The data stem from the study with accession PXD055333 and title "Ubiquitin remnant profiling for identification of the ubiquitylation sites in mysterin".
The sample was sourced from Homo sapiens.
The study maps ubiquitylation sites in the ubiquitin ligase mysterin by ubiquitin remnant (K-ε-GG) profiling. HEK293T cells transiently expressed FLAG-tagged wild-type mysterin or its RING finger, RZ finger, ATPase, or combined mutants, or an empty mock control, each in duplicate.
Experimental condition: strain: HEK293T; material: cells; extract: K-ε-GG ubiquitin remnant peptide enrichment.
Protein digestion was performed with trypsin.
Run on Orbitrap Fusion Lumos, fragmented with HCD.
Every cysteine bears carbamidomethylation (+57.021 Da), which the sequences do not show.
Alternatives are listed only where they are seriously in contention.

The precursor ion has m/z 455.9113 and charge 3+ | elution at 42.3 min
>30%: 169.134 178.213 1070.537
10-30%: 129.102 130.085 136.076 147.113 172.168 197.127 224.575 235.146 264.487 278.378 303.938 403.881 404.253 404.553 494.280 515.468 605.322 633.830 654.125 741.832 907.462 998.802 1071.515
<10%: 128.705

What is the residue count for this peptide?
Residues: 11.

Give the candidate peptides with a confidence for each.
VPVYCTK[GG]TGVK
Conf.: almost certain, 99%

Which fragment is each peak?
a2 at 169.134, y8 at 1070.537, y1 at 147.113, b2 at 197.127, imm. Y at 136.076, y1-H2O at 129.102, y4 at 404.253, y7 at 907.462, y10²⁺ at 633.830, y1-NH3 at 130.085

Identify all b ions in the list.
b2.

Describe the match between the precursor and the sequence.
Calculated m/z 455.9114 implies an error of -0.1 ppm.